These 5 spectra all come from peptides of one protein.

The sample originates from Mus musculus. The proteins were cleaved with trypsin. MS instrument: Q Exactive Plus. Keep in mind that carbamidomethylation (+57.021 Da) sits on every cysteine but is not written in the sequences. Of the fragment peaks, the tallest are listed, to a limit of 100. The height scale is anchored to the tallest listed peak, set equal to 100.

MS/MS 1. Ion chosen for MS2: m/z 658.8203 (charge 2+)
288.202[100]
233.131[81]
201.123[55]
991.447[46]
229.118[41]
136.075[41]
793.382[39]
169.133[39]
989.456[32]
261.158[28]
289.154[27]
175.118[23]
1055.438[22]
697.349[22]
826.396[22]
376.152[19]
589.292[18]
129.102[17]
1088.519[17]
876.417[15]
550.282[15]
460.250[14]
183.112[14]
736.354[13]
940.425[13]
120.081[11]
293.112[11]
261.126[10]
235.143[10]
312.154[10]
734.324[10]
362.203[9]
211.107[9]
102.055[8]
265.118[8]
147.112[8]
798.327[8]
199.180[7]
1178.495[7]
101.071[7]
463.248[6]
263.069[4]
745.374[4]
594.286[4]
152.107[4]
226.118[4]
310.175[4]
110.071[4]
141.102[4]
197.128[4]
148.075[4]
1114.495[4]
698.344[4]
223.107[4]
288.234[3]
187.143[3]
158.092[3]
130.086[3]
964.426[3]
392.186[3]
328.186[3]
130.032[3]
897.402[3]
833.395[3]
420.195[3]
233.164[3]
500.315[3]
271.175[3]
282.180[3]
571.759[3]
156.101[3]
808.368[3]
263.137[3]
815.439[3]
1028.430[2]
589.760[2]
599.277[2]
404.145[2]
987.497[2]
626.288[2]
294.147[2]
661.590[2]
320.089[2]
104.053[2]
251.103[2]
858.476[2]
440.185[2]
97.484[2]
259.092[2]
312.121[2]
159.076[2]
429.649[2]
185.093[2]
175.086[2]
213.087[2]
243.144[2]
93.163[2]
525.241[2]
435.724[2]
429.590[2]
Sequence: EVVYEFSTTNK
Reliability: confident
Fragment matches: 102.055 (a1), 120.081 (imm F), 129.102 (y1-H2O), 130.086 (y1-NH3), 136.075 (imm Y), 147.112 (y1), 201.123 (a2), 211.107 (b2-H2O), 229.118 (b2), 243.144 (y2-H2O), 261.158 (y2), 310.175 (b3-H2O), 328.186 (b3), 362.203 (y3), 463.248 (y4), 550.282 (y5), 697.349 (y6), 826.396 (y7), 989.456 (y8), 1088.519 (y9)

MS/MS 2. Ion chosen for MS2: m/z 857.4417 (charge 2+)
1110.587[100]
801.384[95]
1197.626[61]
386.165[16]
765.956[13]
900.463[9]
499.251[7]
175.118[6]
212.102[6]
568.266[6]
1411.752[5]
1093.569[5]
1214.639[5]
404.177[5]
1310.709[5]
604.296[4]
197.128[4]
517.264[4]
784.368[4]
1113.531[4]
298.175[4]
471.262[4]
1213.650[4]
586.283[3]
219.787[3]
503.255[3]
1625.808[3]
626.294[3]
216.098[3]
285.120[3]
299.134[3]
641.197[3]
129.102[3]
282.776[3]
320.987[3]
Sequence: SSQTLSPLVPNSGPSSR
Reliability: confident
Fragment matches: 175.118 (y1), 197.128 (int VP), 212.102 (int PN), 216.098 (int SQ), 285.120 (b3-H2O), 298.175 (int LSP), 299.134 (int PNS), 386.165 (b4-H2O), 404.177 (b4), 499.251 (b5-H2O), 503.255 (y5), 517.264 (b5), 586.283 (b6-H2O), 604.296 (b6), 784.368 (y8-NH3), 801.384 (y8), 900.463 (y9), 1093.569 (y11-NH3), 1110.587 (y11), 1197.626 (y12), 1310.709 (y13), 1411.752 (y14)

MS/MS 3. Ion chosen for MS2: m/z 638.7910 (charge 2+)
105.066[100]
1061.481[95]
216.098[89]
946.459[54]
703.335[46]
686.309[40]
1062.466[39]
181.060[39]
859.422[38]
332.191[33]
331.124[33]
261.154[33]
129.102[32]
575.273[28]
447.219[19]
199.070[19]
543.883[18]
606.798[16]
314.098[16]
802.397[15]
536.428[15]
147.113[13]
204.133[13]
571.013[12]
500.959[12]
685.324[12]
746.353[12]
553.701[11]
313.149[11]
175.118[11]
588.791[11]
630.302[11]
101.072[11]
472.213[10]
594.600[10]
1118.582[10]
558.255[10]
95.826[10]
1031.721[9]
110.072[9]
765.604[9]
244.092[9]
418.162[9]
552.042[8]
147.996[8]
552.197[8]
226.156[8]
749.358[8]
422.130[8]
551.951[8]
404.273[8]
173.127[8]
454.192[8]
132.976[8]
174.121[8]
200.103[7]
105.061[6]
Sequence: SQDSGVQQDAGGK
Reliability: confident
Fragment matches: 101.072 (imm Q), 129.102 (y1-H2O), 147.113 (y1), 199.070 (b2-NH3), 204.133 (y2), 216.098 (b2), 244.092 (int QD), 261.154 (y3), 314.098 (b3-NH3), 331.124 (b3), 332.191 (y4), 418.162 (b4), 447.219 (y5), 558.255 (y6-NH3), 575.273 (y6), 685.324 (y7-H2O), 686.309 (y7-NH3), 703.335 (y7), 802.397 (y8), 859.422 (y9), 946.459 (y10), 1061.481 (y11)

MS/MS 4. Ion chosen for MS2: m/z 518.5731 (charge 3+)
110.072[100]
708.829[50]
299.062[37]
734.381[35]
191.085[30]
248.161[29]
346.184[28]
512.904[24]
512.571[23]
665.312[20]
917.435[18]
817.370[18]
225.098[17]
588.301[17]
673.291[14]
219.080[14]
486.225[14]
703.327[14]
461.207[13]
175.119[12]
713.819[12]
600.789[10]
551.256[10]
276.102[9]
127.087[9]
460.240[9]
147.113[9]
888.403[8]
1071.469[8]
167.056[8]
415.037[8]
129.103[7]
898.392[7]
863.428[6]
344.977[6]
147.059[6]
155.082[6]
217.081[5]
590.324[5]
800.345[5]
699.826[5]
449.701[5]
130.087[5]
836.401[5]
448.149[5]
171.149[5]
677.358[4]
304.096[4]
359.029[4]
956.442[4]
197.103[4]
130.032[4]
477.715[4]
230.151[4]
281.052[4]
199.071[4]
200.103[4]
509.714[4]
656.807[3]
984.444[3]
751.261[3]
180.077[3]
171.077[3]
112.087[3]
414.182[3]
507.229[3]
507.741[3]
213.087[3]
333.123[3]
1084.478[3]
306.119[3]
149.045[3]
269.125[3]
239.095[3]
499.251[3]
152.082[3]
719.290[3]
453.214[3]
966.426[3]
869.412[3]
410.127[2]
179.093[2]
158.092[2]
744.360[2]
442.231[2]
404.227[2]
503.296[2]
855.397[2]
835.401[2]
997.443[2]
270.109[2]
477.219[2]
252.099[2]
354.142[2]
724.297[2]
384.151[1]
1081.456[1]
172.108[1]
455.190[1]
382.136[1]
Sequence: HSEVSGQRPDDGNR
Reliability: confident
Fragment matches: 110.072 (imm H), 112.087 (imm R-NH3), 158.092 (y1-NH3), 175.119 (y1), 197.103 (a2), 199.071 (int SE-H2O), 213.087 (int PD), 217.081 (int SE), 225.098 (b2), 346.184 (y3), 354.142 (b3), 453.214 (b4), 461.207 (y4), 507.741 (y9++), 512.571 (precursor-H2O+++), 512.904 (precursor-H2O+++ isotope), 551.256 (y10++), 600.789 (y11++), 665.312 (y12++), 673.291 (y6), 699.826 (y13-H2O++), 708.829 (y13++), 997.443 (y9-NH3), 1084.478 (y10-NH3)
Another precursor seems to contribute: M[Oxidation]ANDAGPDTK, charge 2, m/z 518.22; its peaks: 147.113 (y1), 219.080 (b2), 248.161 (y2), 333.123 (b3), 448.149 (b4), 460.240 (y4), 588.301 (y6), 703.327 (y7), 817.370 (y8), 888.403 (y9)

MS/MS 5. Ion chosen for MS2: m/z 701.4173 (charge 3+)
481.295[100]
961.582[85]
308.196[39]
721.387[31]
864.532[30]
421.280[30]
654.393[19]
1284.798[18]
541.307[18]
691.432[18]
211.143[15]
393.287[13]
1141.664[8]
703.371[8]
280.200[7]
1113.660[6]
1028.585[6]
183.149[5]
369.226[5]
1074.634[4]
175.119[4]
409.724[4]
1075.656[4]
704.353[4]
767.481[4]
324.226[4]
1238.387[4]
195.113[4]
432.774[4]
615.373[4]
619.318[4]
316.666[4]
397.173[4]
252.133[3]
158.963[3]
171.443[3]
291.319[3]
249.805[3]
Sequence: QEVGPPLPPLLPPLIATPPR
Reliability: confident
Fragment matches: 175.119 (y1), 183.149 (int PL-CO), 195.113 (int PP), 211.143 (int PL), 252.133 (int GPP), 308.196 (int PPL), 324.226 (int PLL), 369.226 (y3), 397.173 (b4-NH3), 421.280 (int LPPL), 432.774 (y8++), 481.295 (y9++), 541.307 (y5), 654.393 (y6), 691.432 (y13++), 703.371 (b7-H2O), 704.353 (b7-NH3), 721.387 (b7), 767.481 (y7), 864.532 (y8), 961.582 (y9), 1028.585 (b10), 1113.660 (a11), 1141.664 (b11), 1284.798 (y12)

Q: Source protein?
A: Little elongation complex subunit 1 (Ice1, E9Q286).